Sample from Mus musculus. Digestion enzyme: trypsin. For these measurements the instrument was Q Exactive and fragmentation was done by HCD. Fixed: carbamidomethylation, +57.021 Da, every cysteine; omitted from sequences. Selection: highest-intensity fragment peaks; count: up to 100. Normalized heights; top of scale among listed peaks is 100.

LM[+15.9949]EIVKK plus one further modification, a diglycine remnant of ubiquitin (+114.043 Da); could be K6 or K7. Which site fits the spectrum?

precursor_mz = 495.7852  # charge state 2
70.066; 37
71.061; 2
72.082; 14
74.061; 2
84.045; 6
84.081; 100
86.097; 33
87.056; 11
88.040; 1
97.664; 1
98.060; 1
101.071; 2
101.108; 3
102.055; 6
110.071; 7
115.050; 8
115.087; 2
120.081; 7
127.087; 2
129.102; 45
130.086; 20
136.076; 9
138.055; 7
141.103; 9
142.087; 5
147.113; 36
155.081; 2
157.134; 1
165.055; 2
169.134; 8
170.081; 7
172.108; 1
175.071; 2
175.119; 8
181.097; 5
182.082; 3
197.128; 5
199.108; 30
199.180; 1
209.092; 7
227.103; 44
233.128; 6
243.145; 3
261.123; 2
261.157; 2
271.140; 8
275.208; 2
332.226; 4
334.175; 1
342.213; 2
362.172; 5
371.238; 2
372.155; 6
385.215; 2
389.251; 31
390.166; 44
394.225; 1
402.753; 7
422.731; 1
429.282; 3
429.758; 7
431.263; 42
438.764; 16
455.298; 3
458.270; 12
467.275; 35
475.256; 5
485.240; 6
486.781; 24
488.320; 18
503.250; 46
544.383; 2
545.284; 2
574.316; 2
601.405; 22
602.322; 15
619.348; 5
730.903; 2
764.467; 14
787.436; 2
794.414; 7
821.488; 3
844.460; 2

The modification must be on K6, not on K7, to fit y1 at 147.113, b6 2+ at 422.731 and b6 at 844.460. The peptide is LM[+15.9949]EIVK[+114.0429]K; the site is K6.

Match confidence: probable, 95%
Peak identities:
- y1 +K, 147.113
- y2 +K[+114.0429], 389.251
- y3 +V, 488.320
- y4 +I, 601.405
- b2 +LM[+15.9949], 261.123
- b3 +E, 390.166
- b4 +I, 503.250
- b5 +V, 602.322
- b6 +K[+114.0429], 844.460
- b6 2+, 422.731
- y1-H2O, 129.102
- y1-NH3, 130.086
- y2-H2O, 371.238
- b2-CH4SO, 197.128
- b3-H2O, 372.155
- b4-H2O, 485.240
- a3, 362.172
- a4, 475.256
- precursor-H2O 2+, 486.781
- internal IVK[+114.0429], 455.298
- immonium V, 72.082
- immonium E-H2O, 84.045
- immonium K-NH3, 84.081
- immonium L/I, 86.097
- immonium K, 101.108
- immonium E, 102.055